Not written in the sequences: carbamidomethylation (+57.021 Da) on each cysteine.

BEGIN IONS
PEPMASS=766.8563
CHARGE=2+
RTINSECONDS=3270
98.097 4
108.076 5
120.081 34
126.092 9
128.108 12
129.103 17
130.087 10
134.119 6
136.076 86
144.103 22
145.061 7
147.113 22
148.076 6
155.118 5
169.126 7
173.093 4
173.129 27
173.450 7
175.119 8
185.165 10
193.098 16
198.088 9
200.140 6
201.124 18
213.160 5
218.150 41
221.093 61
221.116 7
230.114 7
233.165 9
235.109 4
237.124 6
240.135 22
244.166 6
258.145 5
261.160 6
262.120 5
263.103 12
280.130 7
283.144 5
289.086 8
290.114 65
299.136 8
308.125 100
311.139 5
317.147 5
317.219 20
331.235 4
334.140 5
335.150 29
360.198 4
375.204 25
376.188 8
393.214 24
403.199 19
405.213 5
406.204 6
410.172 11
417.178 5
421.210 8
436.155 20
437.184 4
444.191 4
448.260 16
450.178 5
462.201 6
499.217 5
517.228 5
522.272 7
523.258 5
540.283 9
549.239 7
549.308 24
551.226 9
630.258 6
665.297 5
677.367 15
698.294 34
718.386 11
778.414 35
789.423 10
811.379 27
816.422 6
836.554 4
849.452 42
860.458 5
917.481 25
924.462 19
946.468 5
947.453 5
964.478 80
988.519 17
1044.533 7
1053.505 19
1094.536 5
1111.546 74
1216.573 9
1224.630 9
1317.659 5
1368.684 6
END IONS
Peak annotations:
y1 +R	175.119
y2 +C	335.150
y3 +D	450.178
y4 +T	551.226
y5 +F	698.294
y6 +I	811.379
y7 +L	924.462
y8 +E	1053.505
y9 +Y	1216.573
b2 +GS	145.061
b4 +AT	317.147
b3-18	198.088
b4-18	299.136
b5-18	462.201
b9-18	964.478
immonium F	120.081
immonium Y	136.076
Proposed peptide: GSATYELIFTDCR
Chance of being right: 0.99
Not ruled out: none close
Mods: only the fixed ones
Elemental formula: C66H101N17O23S
Mass error: +0.2 ppm
Intensity explained: 26%
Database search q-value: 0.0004
Observed mass: 1531.698 Da
Stretches of unproven order: G1-S2, A3-T4

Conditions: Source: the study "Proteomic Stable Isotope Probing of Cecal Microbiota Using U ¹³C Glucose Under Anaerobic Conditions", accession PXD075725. Sample details: organism: mouse cecal microbiota; treatment: 100% U-13C glucose labelling; medium: deoxygenated M9 medium with 0.3 g/L sodium thioglycolate; setting: anaerobic incubation. The protease here was trypsin. Acquired on Orbitrap Fusion Lumos with HCD.